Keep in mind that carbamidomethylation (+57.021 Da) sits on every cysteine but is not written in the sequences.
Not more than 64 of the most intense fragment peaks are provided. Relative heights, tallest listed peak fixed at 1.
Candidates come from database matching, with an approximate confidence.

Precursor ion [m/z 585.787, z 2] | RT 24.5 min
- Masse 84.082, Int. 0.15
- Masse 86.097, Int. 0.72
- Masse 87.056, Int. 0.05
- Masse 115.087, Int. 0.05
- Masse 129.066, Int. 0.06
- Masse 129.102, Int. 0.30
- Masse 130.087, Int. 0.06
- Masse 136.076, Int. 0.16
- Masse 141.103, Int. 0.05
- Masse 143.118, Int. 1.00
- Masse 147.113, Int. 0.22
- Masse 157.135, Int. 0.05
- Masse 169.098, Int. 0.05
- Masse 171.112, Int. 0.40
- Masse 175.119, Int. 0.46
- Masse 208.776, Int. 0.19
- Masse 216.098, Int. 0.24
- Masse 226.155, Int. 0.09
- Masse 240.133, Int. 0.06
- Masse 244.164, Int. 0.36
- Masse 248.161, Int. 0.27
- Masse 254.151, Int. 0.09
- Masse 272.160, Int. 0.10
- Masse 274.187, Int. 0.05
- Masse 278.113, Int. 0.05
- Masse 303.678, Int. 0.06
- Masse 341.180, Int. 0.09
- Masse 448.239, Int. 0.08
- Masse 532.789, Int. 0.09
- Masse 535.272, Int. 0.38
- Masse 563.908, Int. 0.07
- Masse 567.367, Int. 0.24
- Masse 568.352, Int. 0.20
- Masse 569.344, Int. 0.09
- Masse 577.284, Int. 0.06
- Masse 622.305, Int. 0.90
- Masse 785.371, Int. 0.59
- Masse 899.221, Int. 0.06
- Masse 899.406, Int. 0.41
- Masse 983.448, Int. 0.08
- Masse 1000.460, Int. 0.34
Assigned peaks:
y1+ +K: 147.113
y2+ +T: 248.161
y4+ +AE: 448.239
y5+ +S: 535.272
y6+ +S: 622.305
y7+ +Y: 785.371
y8+ +N: 899.406
y9+ +T: 1000.460
b2+ +GL: 171.112
b3+ +T: 272.160
y1-H2O+: 129.102
y1-NH3+: 130.087
b3-H2O+: 254.151
a2+: 143.118
a3+: 244.164
TN internal: 216.098
NY internal: 278.113
immonium K-NH3: 84.082
immonium L/I: 86.097
immonium N: 87.056
immonium Y: 136.076
Top hit: GLTNYSSAETK
Conf.: 0.99
Other possibilities: none
Modifications: none
Monoisotopic mass: 1169.5564 Da
Neutral mass: 1169.559 Da

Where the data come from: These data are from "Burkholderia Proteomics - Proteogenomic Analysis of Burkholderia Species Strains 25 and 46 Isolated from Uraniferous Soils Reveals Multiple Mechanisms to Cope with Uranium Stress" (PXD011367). Sample organism: Burkholderia sp. H5.7(2011). Experimental condition: strain: SRS-46; genome: SAMN08567954; material: cells; treatment: uranyl nitrate; dose: 1000 µM uranium; time: 1 day; medium: 4 M medium with 0.04% yeast extract. The sample was digested using trypsin. Which instrument? Q Exactive.